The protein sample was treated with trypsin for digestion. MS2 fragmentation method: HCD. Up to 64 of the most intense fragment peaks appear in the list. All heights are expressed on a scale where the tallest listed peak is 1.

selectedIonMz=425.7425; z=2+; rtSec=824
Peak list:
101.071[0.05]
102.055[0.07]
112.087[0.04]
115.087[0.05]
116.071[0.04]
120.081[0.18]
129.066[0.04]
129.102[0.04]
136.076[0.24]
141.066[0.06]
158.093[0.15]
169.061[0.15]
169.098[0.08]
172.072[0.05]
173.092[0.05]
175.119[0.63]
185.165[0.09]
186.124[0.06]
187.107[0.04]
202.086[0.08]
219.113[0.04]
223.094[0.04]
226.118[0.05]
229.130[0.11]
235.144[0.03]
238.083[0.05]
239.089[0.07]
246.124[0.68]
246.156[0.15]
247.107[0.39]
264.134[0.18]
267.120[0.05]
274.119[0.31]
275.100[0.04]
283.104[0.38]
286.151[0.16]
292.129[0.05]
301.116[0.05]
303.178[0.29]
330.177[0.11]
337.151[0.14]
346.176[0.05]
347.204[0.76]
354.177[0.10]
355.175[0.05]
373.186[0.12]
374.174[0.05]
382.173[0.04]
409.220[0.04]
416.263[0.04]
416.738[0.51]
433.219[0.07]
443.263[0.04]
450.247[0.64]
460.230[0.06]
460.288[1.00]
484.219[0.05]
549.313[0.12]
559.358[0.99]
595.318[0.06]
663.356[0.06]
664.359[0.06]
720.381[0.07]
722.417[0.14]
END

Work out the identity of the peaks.
460.288: y4
559.358: y5
347.204: y3
175.119: y1
416.738: precursor-H2O++
274.119: b2-H2O
136.076: imm Y
264.134: a2
158.093: y1-NH3
246.156: y2
722.417: y6
373.186: b3-H2O
330.177: y3-NH3
229.130: y2-NH3
374.174: b3-NH3
173.092: int TA
292.129: b2
101.071: a1
443.263: y4-NH3
112.087: imm R-NH3
275.100: b2-NH3

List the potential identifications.
QYVITAR, 0.99
Probable second peptide in the scan: EGNVFQR/2 at m/z 425.21, with b3 301.116, y2 303.178, y3 450.247, y4 549.313, y5 663.356, y6 720.381